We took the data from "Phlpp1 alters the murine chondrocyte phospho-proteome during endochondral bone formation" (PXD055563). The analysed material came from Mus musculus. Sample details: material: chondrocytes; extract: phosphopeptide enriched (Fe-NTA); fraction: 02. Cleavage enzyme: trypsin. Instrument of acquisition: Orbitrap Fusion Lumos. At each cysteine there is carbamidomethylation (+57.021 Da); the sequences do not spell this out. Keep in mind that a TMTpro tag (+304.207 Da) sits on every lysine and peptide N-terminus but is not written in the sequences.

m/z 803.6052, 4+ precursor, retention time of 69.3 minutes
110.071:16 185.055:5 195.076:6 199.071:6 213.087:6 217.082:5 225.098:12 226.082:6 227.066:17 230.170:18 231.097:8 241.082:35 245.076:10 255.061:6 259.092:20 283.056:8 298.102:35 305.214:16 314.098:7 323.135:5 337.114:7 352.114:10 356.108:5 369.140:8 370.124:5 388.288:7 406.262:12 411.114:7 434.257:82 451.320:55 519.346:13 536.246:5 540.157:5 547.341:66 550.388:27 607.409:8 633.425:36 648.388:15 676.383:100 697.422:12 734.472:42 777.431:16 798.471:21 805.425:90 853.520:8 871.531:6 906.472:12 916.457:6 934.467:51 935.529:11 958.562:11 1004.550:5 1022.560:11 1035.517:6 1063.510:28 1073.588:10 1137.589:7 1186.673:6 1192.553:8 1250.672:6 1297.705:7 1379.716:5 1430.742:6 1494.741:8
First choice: ELEEEEENS[Phospho]DEDELDSHTM[Oxidation]VK
Probability correct: 0.99
Modifications: phosphorylation on S9 and oxidation on M19; Elemental formula: C116[13C]14H206N27[15N]4O58PS; Error: -0.5 ppm; Cleavages seen: 17 of 20; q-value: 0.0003; Taxon: Mus musculus
Labelled peaks: 676.383: b3, 805.425: b4, 434.257: b1, 547.341: b2, 451.320: y1, 934.467: b5, 734.472: y4-64, 633.425: y3-64, 241.082: internal EE-18, 1063.510: b6, 550.388: y2, 798.471: y4, 259.092: internal EE, 227.066: internal DE-18, 777.431: a4, 110.071: Imm-H, 305.214: tag ion, 648.388: a3, 519.346: a2, 406.262: a1, 225.098: internal SH, 906.472: a5, 697.422: y3, 958.562: y6-64, 1022.560: y6, 935.529: y5, 1073.588: y7-64, 245.076: internal DE, 231.097: internal EE-28, 1192.553: b7, 1494.741: y10, 1137.589: y7, 1430.742: y10-64, 1035.517: a6, 1186.673: y8-64, 871.531: y5-64, 1250.672: y8, 916.457: b5-18, 1004.550: y6-18, 1379.716: y9, 217.082: internal DE-28